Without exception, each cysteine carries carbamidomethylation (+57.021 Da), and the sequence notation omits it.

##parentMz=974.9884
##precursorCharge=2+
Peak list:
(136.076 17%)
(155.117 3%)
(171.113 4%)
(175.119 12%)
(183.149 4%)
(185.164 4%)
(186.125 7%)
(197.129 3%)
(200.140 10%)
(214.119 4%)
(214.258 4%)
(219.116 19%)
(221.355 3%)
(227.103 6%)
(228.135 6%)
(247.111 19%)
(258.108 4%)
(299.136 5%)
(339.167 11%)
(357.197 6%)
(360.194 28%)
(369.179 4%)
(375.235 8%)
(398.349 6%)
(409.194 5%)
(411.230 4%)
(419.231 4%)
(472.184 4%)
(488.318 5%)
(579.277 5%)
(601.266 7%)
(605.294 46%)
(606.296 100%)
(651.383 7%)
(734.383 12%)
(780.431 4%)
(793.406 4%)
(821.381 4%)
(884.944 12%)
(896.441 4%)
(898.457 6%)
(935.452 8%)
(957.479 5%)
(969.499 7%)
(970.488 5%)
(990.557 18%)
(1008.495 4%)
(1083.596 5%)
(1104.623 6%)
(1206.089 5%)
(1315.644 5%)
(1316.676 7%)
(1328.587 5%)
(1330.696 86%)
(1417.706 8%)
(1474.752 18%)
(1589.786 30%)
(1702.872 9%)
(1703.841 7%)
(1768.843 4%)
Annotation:
1330.696 y11
1589.786 y14
360.194 b3
247.111 b2
219.116 a2
1474.752 y13
990.557 y8
136.076 Imm-Y
175.119 y1
1702.872 y15
375.235 y3
1417.706 y12
651.383 y5
601.266 b6-18
227.103 int PE
1104.623 y9
488.318 y4
780.431 y6
Interpretation: M[Oxidation]VLDGSPENPIEYITVR
Est. probability: 0.99
Theoretical neutral mass: 1947.9612 Da
Precursor mass error: +0.5 ppm
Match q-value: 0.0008
Precursor neutral mass: 1947.962 Da
Residues whose order the peaks leave open: M1-V2, P7-E8, P10-I11, T15-V16

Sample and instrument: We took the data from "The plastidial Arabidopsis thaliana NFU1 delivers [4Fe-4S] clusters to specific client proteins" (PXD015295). The sample is from Arabidopsis thaliana. Sample conditions: material: seedlings; time: 14 days; extract: anti-GFP co-immunoprecipitate. The digest was prepared with trypsin. Source instrument: Q Exactive. Fragment m/z values are singly charged equivalents where a charge could be assigned, and as recorded otherwise.